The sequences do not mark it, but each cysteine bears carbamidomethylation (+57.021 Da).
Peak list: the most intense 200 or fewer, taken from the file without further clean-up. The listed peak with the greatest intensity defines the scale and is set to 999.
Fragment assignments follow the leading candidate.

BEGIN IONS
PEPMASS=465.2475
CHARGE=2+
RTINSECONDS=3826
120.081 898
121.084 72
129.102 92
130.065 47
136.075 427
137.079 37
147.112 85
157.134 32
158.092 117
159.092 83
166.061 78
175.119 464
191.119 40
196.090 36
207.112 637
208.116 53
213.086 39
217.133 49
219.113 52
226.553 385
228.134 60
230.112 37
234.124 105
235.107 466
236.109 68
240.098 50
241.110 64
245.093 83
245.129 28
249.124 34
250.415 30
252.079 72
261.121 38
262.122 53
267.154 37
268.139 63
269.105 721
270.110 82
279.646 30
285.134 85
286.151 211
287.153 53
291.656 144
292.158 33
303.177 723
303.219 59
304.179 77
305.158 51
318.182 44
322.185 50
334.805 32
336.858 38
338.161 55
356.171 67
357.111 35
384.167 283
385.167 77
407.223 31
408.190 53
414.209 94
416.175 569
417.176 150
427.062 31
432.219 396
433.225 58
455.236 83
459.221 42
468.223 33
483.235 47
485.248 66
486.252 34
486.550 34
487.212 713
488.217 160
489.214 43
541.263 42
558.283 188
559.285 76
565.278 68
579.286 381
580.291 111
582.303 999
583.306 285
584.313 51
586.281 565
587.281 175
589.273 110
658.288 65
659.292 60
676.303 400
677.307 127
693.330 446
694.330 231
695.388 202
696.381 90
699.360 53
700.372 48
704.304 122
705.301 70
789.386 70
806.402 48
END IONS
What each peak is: y1 +R 175.119; y2 +F 322.185; y3 +Y 485.248; y4 +P 582.303; y4++ 291.656; y5 +I 695.388; b2 +AY 235.107; y1-NH3 158.092; y2-H2O 304.179; y2-NH3 305.158; y3-NH3 468.223; y4-NH3 565.278; a2 207.112; int PYF 408.190; immonium F 120.081; immonium Y 136.075; immonium F 13C 121.084; immonium Y 13C 137.079; a2 13C 208.116; b2 13C 236.109; y4++ 13C 292.158; y3 13C 486.252; y4 13C 583.306; y4 13C2 584.313
Match: AYIPYFR 98%
PTMs: none; Formula: C47H64N10O10; Theoretical neutral mass: 928.4807 Da; Precursor mass error: -0.3 ppm; Intensity explained: 34%; Bond coverage: 5 of 6; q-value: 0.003; Source protein: Glycosyltransferase (Ferpe_0502, H9UAU7); Position in protein: 129-135; Protein's organism: Fervidobacterium pennivorans; Observed mass: 928.480 Da; Peptide ends: one end was not made by the enzyme; Order not shown by the fragments: A1-Y2

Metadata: The sample originates from Fervidobacterium pennivorans DSM 9078. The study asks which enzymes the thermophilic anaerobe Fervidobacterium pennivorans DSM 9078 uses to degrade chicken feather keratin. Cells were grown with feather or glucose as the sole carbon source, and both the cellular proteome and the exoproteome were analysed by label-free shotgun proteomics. Experimental condition: strain: DSM 9078; genome: CP003260. Digestion was done with trypsin. The mass spectrometer was Orbitrap Exploris 480.